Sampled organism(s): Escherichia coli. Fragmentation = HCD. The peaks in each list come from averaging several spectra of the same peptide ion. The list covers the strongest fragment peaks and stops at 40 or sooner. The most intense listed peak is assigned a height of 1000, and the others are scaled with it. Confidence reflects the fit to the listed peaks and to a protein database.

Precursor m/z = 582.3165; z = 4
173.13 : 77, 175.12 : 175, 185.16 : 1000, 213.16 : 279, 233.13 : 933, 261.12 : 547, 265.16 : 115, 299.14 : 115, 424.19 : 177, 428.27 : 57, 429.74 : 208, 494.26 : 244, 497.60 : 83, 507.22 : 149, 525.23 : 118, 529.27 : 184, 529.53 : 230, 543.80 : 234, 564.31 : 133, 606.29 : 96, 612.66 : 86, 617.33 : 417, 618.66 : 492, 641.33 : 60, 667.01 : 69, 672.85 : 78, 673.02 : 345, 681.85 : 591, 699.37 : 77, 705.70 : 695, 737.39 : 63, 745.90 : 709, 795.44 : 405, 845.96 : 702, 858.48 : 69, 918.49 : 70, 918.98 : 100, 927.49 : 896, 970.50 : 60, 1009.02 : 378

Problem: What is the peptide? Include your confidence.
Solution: LVPYYTVKEFVESLETPRR
Est. probability: 0.99
Not ruled out: n/a

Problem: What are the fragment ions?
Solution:
a2 185.16
PY-28 internal 233.13
y15(2+) 927.49
y12(2+) 745.90
y14(2+) 845.96
y11(2+) 681.85
PY internal 261.12
y15(3+) 618.66
y10(2+) 617.33
y13(2+) 795.44
y16(2+) 1009.02
y16(3+) 673.02
b2 213.16
y8(2+) 494.26
y9(2+) 543.80
y17(4+) isotope 529.53
y7(2+) 429.74
y17(4+) 529.27
PYY internal 424.19
y1 175.12
y14(3+) 564.31
PYYT internal 525.23
y4(2+) 265.16
y15-17(2+) 918.98
y12(3+) 497.60
y11-18(2+) 672.85
y15-18(2+) 918.49
y7 858.48
b6 737.39
y5-17 641.33
y8-17 970.50
y3 428.27